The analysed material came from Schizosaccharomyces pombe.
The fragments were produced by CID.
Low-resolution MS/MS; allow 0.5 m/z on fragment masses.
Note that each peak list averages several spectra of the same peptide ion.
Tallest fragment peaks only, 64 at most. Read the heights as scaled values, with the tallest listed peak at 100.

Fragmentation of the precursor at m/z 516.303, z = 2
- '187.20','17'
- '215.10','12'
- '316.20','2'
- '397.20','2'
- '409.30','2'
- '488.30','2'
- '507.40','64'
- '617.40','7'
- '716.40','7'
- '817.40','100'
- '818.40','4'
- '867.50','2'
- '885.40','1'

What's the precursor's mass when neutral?
Neutral mass: 1030.591 Da; formula: (m/z − 1.00728) × 2.

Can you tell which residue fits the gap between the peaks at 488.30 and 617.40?
Subtraction gives 129.10, which matches the residue mass of glutamate (E) (129.04).

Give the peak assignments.
187.20 a2; 215.10 b2; 316.20 b3; 397.20 b4-H2O; 488.30 y4; 507.40 p-H2O++; 617.40 y5; 716.40 y6; 817.40 y7; 818.40 y7 iso1; 867.50 b8-H2O; 885.40 b8

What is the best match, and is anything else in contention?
{"TITVEEVLK": "99%"}

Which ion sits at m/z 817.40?
You are looking at y7 at m/z 817.40, which corresponds to the last 7 residues (TVEEVLK), charge 1+.

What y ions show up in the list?
y4, y5, y6 and y7.

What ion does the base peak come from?
The ion y7 accounts for m/z 817.40: the last 7 residues (TVEEVLK), charge 1+.